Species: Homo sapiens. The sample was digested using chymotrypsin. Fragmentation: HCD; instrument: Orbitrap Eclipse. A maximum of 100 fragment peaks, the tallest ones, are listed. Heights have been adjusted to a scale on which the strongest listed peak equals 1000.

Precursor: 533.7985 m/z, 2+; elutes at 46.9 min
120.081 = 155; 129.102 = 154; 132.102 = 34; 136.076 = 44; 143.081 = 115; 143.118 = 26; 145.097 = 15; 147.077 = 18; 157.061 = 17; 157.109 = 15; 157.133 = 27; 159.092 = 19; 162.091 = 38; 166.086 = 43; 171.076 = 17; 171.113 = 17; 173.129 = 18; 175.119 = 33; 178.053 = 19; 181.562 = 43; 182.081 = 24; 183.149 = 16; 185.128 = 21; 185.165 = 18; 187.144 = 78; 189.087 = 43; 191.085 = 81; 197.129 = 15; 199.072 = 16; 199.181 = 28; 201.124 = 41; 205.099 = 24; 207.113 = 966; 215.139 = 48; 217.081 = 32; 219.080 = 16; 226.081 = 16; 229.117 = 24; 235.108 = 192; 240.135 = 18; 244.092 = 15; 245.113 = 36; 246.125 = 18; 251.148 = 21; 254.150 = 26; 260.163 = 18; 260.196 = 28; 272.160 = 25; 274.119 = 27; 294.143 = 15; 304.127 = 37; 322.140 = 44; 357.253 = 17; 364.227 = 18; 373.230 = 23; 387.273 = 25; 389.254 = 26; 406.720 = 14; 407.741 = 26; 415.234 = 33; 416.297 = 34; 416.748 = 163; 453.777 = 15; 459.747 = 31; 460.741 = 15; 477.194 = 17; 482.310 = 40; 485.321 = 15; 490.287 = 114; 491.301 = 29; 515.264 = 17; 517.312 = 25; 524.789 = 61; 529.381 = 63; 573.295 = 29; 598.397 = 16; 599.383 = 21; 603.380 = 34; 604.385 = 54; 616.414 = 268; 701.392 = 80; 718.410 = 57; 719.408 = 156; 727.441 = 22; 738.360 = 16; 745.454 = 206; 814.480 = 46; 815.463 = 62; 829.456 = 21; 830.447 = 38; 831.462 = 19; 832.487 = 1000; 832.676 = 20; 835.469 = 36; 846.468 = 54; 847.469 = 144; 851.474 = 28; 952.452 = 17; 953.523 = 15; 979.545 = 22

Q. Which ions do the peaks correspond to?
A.
y7	832.487
a2	207.113
y5	616.414
y6	745.454
b2	235.108
y7^2+	416.748
F immonium	120.081
y4	529.381
y7-NH3	815.463
precursor-H2O^2+	524.789
y7-H2O	814.480
b3	322.140
internal SE-CO	189.087
internal SL	201.124
b3-H2O	304.127
y3	416.297
y1	132.102
internal SE	217.081
y2	260.196
y7-H2O^2+	407.741
y6^2+	373.230
y6-H2O	727.441
y5-NH3	599.383
internal SL-CO	173.129
y6-H2O^2+	364.227
internal SE-H2O	199.072
y5-H2O	598.397
a3	294.143
internal SLRK	485.321

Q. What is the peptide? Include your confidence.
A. SFSESLRKL (99%)

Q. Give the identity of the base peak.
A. The peak at m/z 832.487 is the ion y7, which here means the last 7 residues (SESLRKL), charge 1+.

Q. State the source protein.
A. X-ray repair cross-complementing protein 5 (XRCC5, P13010), residues 226 to 234.